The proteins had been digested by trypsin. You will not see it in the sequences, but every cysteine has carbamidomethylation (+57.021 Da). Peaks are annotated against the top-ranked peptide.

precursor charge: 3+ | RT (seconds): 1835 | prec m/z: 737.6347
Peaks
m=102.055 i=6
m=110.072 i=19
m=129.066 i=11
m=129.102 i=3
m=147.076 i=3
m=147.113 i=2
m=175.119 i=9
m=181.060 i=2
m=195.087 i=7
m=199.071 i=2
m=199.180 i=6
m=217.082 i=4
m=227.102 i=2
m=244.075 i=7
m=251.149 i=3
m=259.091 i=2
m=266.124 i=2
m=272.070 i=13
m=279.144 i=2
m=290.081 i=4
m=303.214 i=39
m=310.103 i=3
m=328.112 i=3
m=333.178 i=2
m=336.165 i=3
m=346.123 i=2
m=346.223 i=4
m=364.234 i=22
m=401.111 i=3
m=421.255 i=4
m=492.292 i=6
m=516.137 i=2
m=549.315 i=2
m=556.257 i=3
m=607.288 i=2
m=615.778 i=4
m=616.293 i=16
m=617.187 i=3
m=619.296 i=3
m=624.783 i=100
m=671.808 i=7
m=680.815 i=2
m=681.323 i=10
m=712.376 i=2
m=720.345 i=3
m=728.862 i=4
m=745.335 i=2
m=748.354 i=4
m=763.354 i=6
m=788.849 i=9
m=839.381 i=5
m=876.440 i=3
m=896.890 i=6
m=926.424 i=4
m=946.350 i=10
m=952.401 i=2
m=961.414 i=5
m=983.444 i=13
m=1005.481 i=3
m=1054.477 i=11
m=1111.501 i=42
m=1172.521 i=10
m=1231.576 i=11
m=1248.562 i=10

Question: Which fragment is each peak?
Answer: 616.293 (y(11)++) | 272.070 (b(2)-H2O) | 1231.576 (y(11)) | 788.849 (y(14)++) | 671.808 (y(12)-H2O++) | 896.890 (y(16)++) | 102.055 (a(1)) | 839.381 (y(15)++) | 961.414 (y(17)++) | 748.354 (y(7)) | 290.081 (b(2)) | 129.102 (y(1)-H2O) | 617.187 (b(5)-H2O) | 619.296 (y(6)) | 1005.481 (y(9)) | 328.112 (internal EDT-H2O) | 401.111 (b(3)-H2O) | 876.440 (y(8)) | 147.113 (y(1)) | 952.401 (y(17)-H2O++) | 680.815 (y(12)++) | 607.288 (y(11)-H2O++) | 745.335 (y(13)++) | 516.137 (b(4)-H2O) | 346.123 (internal EDT) | 333.178 (y(3))

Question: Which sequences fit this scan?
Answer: ECEDTSEEPEEKEGTQGEK (prob. 99%)
Looks chimeric with: IIHGAGYSEEDKR (2+), giving 175.119 (y(1)) | 303.214 (y(2)) | 364.234 (b(3)) | 421.255 (b(4)) | 492.292 (b(5)) | 549.315 (b(6)) | 712.376 (b(7)) | 763.354 (y(6)) | 926.424 (y(7)) | 983.444 (y(8)) | 1054.477 (y(9)) | 1111.501 (y(10)) | 1172.521 (b(11)) | 1248.562 (y(11))